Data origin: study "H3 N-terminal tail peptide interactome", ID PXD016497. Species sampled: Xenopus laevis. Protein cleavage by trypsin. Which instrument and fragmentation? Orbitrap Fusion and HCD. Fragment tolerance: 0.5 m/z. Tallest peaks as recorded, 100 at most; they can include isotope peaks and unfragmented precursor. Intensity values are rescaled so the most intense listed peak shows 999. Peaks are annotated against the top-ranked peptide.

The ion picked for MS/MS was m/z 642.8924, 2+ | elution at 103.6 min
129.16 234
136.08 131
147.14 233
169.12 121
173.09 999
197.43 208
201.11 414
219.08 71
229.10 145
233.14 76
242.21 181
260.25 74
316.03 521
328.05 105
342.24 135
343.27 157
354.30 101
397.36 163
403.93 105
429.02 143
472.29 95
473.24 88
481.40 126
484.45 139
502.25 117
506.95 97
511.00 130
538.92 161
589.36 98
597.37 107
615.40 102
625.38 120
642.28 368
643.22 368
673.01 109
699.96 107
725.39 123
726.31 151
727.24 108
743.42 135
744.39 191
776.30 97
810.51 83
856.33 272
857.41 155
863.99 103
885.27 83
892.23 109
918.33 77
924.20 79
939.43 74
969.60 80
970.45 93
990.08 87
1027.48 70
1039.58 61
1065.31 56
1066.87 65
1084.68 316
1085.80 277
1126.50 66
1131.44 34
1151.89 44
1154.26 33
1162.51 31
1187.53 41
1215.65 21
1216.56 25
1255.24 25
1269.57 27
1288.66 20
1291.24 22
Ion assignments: {"129.16": "y1-H2O", "147.14": "y1", "173.09": "a2", "201.11": "b2", "242.21": "y2-H2O", "260.25": "y2", "316.03": "b3", "429.02": "b4 or y7^2+", "502.25": "y4", "597.37": "y5-H2O", "615.40": "y5", "725.39": "y6-H2O", "726.31": "y6-NH3", "743.42": "y6", "856.33": "y7", "857.41": "y7 13C", "969.60": "y8", "1084.68": "y9"}
Leading candidate: SLDLIQLEILK
Confidence: 99%
Modifications: none
Bonds covered: 8 of 10
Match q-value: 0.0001
Residues the ladder does not order: S1-L2, E8-I9